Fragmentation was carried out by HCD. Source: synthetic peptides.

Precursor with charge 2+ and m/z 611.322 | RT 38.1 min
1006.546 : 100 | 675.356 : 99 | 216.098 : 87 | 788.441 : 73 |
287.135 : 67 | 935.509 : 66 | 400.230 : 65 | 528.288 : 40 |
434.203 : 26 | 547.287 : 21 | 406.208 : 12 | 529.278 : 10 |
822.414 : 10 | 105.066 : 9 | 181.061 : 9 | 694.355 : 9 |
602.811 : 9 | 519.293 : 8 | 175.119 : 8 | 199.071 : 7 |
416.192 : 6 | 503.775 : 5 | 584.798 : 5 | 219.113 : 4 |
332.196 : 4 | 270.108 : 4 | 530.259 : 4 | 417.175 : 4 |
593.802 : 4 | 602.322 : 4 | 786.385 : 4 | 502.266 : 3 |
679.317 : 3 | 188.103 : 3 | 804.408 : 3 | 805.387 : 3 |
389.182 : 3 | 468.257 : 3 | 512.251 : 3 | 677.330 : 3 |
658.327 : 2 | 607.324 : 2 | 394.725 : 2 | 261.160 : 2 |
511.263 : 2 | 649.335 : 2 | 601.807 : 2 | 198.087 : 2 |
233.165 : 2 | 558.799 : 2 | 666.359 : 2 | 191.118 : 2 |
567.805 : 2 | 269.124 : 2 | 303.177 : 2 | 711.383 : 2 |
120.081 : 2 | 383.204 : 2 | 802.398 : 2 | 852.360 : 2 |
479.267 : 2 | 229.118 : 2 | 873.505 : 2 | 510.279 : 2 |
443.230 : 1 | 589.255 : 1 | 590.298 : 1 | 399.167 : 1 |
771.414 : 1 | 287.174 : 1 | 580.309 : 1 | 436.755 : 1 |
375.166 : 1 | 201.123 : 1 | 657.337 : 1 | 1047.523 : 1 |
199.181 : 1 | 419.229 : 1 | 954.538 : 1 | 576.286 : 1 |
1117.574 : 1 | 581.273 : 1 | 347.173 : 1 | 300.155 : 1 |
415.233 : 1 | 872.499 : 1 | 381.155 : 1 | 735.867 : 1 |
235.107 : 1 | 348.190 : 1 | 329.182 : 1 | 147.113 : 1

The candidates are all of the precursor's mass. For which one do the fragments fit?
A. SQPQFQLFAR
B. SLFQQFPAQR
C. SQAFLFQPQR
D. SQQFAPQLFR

Answer: C

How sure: 99%
Fragment ions:
Imm-F	120.081
y_1	175.119
a_2	188.103
int. AF-CO	191.118
b_2-H2O	198.087
b_2-NH3	199.071
b_2	216.098
int. AF	219.113
int. FL-CO	233.165
int. FL	261.160
b_3-H2O	269.124
b_3-NH3	270.108
b_3	287.135
y_2	303.177
int. AFL	332.196
int. QAF	347.173
y_3-NH3	383.204
y_6²⁺	394.725
y_3	400.230
a_4	406.208
b_4-H2O	416.192
b_4-NH3	417.175
b_4	434.203
y_7²⁺	468.257
int. AFLF	479.267
y_8²⁺	503.775
y_4-H2O	510.279
y_4-NH3	511.263
a_5	519.293
y_4	528.288
b_5-H2O	529.278
b_5-NH3	530.259
b_5	547.287
y_9²⁺	567.805
precursor-H2O²⁺	602.322
precursor-NH3²⁺	602.811
y_5-NH3	658.327
a_6	666.359
y_5	675.356
b_6-NH3	677.330
b_6	694.355
y_6-NH3	771.414
y_6	788.441
b_7-H2O	804.408
b_7-NH3	805.387
b_7	822.414
y_7	935.509
y_8	1006.546
b_9	1047.523
y_9-NH3	1117.574